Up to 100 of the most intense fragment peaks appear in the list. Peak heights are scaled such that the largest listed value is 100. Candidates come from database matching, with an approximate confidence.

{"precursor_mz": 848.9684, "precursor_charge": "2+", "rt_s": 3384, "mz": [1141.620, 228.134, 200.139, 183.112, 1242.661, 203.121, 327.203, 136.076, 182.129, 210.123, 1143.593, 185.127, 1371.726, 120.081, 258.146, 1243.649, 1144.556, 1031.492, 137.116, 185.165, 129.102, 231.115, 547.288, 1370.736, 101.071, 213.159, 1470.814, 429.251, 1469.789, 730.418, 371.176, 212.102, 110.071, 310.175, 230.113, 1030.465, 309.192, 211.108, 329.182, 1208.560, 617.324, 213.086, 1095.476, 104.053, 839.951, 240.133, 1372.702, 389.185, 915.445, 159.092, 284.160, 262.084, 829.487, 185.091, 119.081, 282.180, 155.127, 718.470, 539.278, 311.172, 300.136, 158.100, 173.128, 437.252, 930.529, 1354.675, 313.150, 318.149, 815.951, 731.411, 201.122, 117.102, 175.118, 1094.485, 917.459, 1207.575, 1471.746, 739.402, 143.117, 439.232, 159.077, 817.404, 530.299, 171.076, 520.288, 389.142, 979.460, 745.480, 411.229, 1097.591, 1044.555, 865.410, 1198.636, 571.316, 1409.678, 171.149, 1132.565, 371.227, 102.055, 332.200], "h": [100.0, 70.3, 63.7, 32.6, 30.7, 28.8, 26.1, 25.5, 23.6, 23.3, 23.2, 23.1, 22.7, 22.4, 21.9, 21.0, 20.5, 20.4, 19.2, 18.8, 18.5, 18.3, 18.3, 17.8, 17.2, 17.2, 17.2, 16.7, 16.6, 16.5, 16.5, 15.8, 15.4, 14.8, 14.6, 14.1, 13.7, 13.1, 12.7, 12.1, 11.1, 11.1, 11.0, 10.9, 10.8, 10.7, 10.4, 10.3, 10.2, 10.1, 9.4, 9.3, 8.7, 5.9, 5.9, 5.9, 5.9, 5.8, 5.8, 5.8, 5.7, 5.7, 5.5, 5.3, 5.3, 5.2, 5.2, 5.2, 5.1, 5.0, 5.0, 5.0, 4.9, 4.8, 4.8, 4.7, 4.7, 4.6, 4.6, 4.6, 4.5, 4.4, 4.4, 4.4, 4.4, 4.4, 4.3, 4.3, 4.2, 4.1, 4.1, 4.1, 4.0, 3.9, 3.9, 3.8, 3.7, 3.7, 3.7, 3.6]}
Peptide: QVVQTPNTVLSTPFR(+10) - almost certain, 99%
Monoisotopic mass: 1695.9183 Da; Explained intensity: 52%; Source protein: Cell division cycle 5-like protein (CDC5L, Q99459); Precursor neutral mass: 1695.922 Da
Peak assignments:
101.071: a1+
120.081: immonium F
173.128: int. TV-CO
183.112: int. TV-H2O
185.127: y1+
185.165: int. VL-CO
200.139: a2+
201.122: int. TV
210.123: b2-H2O+
211.108: b2-NH3+
212.102: int. PN
213.159: int. VL
228.134: b2+
230.113: int. QT
309.192: b3-H2O+
310.175: b3-NH3+
311.172: int. VQT-H2O
313.150: int. TPN
327.203: b3+
329.182: int. VQT
332.200: y2+
429.251: y3+
437.252: b4-H2O+
530.299: y4+
539.278: b5-NH3+
571.316: y10++
617.324: y5+
730.418: y6+
829.487: y7+
839.951: prec-H2O++
930.529: y8+
1044.555: y9+
1141.620: y10+
1242.661: y11+
1370.736: y12+
1469.789: y13+

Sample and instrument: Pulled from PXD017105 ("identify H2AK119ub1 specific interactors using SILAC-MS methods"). Source organism: Homo sapiens. Recorded for this sample: strain: HEK293T; material: nuclear extract pull-down; extract: mononucleosome pull-down, in-gel digest; bait: H2AK119ub1 mononucleosome and unmodified H2A mononucleosome mixed. Digestion: trypsin. MS/MS on Q Exactive, fragmentation by HCD.